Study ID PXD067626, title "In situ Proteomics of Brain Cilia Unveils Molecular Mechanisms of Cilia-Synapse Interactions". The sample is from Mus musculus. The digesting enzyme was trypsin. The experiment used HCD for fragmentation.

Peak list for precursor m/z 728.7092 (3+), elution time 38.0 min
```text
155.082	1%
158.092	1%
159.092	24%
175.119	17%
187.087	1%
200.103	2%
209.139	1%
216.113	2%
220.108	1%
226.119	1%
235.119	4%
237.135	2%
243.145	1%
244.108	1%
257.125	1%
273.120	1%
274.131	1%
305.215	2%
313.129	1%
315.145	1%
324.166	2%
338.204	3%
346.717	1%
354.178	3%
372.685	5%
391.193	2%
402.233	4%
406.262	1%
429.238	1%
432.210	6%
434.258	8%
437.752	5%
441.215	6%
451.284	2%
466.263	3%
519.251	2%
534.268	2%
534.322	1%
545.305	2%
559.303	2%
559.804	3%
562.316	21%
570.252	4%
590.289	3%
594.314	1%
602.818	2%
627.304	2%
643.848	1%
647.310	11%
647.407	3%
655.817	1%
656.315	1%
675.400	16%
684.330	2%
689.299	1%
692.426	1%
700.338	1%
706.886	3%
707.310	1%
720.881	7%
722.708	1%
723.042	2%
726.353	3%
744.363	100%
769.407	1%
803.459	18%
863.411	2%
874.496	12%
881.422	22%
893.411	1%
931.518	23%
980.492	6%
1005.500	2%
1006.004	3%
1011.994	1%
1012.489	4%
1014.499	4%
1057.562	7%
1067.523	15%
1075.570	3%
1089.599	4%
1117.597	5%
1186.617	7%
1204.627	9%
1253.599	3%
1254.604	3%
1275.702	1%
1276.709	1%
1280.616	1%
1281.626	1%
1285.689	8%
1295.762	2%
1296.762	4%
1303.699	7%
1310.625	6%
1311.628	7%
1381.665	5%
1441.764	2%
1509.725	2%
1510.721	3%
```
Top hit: [TMTpro]-EQLQAGWSVHPGAQTDR
Conf.: 99%
Alternatives: none in contention
Mods: a TMTpro tag on the N-terminus; Calculated mass: 2183.1044 Da; Mass error: +0.6 ppm; Intensity explained: 85%; Protein match: Rabphilin-3A (Rph3a, P47708); Location: 23-39; Organism: Mus musculus
Peak annotations:
155.082,internal PG
158.092,y1-NH3
159.092,imm. W
175.119,y1
200.103,internal QA
209.139,internal VH-CO
216.113,internal GW-CO
226.119,internal PGA
235.119,internal HP
237.135,internal VH
244.108,internal GW
257.125,internal QAG
273.120,y2-NH3
305.215,intact tag
315.145,internal AGW
324.166,internal SVH
354.178,internal PGAQ
372.685,y7 2+
391.193,y3
406.262,a1
432.210,y8-H2O 2+
434.258,b1
441.215,y8 2+
519.251,y4
534.268,y10 2+
534.322,a2
562.316,b2
570.252,internal PGAQTD
590.289,y5
627.304,y11 2+
647.310,y6
647.407,a3
655.817,y12 2+
656.315,y12 2+ iso1
675.400,b3
720.881,b10 2+
722.708,p-H2O 3+
723.042,p-H2O 3+ iso1
726.353,y7-H2O
744.363,y7
769.407,b11 2+
803.459,b4
863.411,y8-H2O
874.496,b5
881.422,y8
931.518,b6
980.492,y9
1005.500,b16 2+
1006.004,b16 2+ iso1
1067.523,y10
1089.599,a7
1117.597,b7
1186.617,b8-H2O
1204.627,b8
1253.599,y11
1254.604,y11 iso1
1275.702,a9
1276.709,a9 iso1
1285.689,b9-H2O
1303.699,b9
1310.625,y12
1311.628,y12 iso1
1381.665,y13
1509.725,y14
1510.721,y14 iso1